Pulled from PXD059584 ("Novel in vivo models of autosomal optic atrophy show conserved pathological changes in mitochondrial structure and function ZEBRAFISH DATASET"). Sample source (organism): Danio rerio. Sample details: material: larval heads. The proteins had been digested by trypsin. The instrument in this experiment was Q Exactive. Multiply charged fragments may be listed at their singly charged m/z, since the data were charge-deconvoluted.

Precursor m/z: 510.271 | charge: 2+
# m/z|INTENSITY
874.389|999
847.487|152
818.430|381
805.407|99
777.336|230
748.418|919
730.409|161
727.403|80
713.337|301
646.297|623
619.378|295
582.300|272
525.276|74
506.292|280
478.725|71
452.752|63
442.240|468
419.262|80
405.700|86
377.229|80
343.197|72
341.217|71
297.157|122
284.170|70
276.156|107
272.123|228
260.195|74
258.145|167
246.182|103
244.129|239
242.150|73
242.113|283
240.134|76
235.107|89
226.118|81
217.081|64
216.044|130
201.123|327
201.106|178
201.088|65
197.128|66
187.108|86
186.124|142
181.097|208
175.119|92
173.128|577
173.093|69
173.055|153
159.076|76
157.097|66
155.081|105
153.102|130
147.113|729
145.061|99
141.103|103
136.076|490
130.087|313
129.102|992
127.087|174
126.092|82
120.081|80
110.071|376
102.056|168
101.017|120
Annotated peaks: y1 +K 147.113; y4 +SGK 419.262; y5 +S 506.292; y6 +L 619.378; y7 +E 748.418; y8 +V 847.487; b2 +DG 173.055; b3 +V 272.123; y1-H2O 129.102; y1-NH3 130.087; y7-H2O 730.409; a2 145.061; a3 244.129; Imm-E 102.056
Candidate: DGVELSSGKK (0.99)
PTMs: none | Elemental formula: C42H74N12O17 | Calculated monoisotopic mass: 1018.5295 Da | Bond coverage: 6 of 9 | Protein: Titin isoform X1 (ttn.2, A0AC58GHF7) | Neutral mass: 1018.527 Da | Stretches of unproven order: D1-G2, S7-K9